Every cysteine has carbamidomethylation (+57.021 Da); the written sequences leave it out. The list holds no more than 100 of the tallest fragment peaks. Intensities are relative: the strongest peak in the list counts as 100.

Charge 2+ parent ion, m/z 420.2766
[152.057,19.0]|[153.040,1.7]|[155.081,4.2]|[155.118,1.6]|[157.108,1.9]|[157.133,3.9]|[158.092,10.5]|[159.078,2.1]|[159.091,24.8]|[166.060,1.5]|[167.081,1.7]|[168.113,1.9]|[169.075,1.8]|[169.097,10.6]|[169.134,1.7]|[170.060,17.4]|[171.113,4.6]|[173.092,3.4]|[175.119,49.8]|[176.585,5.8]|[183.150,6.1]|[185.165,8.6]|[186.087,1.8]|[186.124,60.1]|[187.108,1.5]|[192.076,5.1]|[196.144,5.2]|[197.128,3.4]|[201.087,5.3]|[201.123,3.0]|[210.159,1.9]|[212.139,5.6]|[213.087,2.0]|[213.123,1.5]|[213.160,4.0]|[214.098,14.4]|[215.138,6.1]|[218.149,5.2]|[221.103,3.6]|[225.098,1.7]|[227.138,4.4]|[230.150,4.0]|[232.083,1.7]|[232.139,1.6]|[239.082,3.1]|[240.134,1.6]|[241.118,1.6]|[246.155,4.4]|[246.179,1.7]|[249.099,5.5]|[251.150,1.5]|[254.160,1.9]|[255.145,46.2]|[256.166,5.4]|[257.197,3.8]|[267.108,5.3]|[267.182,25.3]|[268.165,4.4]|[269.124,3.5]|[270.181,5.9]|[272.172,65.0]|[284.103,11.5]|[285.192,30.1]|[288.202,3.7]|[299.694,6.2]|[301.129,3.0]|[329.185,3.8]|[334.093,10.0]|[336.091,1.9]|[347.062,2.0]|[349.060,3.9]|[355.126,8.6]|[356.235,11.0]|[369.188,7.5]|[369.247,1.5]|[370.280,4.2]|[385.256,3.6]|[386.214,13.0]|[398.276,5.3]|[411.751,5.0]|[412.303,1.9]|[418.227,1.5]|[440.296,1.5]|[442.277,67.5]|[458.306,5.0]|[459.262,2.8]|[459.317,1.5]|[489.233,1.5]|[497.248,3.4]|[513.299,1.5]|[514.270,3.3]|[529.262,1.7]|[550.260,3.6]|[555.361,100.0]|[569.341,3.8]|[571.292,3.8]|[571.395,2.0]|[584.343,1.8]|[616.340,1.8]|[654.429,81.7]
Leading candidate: GKVIGIPR
P(correct): 99%
Close rivals: none
Mods: none
Theoretical neutral mass: 838.5389 Da
Bonds covered: 6 of 7
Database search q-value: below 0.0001
Protein's organism: Ruegeria pomeroyi
Observed mass: 838.539 Da
Residues the ladder does not order: G1-K2
Peak assignments: y1 (175.119), y2 (272.172), y3 (385.256), y4 (442.277), y5 (555.361), y6 (654.429), b2 (186.124), b3 (285.192), b4 (398.276), y1-H2O (157.108), y1-NH3 (158.092), y2-H2O (254.160), y2-NH3 (255.145), b2-H2O (168.113), b2-NH3 (169.097), b3-H2O (267.182), b3-NH3 (268.165), a3 (257.197), a4 (370.280), int IG (171.113), int VI-CO (185.165), int VI (213.160), int VIG (270.181)

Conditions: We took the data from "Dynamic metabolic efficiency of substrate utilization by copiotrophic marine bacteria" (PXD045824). Species listed for the study: Alteromonas macleodii and Ruegeria pomeroyi DSS-3. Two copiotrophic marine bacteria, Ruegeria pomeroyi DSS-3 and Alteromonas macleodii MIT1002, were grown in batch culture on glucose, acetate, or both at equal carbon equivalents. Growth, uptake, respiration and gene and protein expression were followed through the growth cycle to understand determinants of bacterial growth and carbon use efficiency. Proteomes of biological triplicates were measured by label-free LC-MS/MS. Sample details: strain: DSS-3; material: cells; medium: glucose + acetate. Peptides were produced with trypsin as the protease. The instrument in this experiment was Orbitrap Fusion.